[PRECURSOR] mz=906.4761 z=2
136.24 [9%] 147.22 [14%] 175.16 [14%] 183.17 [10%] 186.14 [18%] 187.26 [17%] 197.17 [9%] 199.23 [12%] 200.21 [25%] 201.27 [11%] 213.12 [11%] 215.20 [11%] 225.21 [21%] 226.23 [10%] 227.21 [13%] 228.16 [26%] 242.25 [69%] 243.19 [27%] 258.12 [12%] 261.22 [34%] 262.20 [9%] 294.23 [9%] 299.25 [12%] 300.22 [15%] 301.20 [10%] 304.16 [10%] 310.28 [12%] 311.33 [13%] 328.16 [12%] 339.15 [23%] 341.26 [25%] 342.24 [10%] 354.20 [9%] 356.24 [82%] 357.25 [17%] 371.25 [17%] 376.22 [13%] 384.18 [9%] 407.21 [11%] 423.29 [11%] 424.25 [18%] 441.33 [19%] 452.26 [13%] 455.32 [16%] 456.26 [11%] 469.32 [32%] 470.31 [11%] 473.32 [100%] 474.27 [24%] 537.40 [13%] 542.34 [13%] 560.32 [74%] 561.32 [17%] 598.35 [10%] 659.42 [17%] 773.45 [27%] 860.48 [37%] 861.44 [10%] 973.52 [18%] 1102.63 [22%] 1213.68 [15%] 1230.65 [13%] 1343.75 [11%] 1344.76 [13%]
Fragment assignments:
473.32 y5
356.24 b3
560.32 y6
242.25 b2
860.48 y9
261.22 y3
469.32 b4
773.45 y8
474.27 y5 13C
339.15 b3-NH3
1102.63 y11
225.21 b2-NH3
441.33 a4
973.52 y10
186.14 y2-H2O
659.42 y7
561.32 y6 13C
357.25 b3 13C
455.32 y5-H2O
147.22 y1
376.22 y4
542.34 y6-H2O
452.26 b4-NH3
1230.65 y12
1343.75 y13
470.31 b4 13C
861.44 y9 13C
Sequence: LQNLLQEISNVSPDGGK
Chance of being right: 99%
Mods: none; Theoretical neutral mass: 1810.9425 Da; Precursor mass error: -2.7 ppm; Explained intensity: 61%; Bond coverage: 14 of 16; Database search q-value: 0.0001; Protein: RNA helicase (LOC102655407, A0A7M7MQH4); Protein positions: 347-363; Protein's organism: Apis mellifera; Measured neutral mass: 1810.938 Da; Residues whose order the peaks leave open: L1-Q2

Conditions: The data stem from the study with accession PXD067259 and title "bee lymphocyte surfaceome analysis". Origin (species): Apis mellifera. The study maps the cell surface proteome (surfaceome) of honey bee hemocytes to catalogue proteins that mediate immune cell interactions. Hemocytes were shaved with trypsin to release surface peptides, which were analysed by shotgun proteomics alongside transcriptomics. The sample: material: hemocytes; extract: cell-surface tryptic shaving peptides. Proteolysis: trypsin. Note that the data were acquired on Orbitrap Exploris 240 with HCD fragmentation. Fragment tolerance: 0.5 m/z.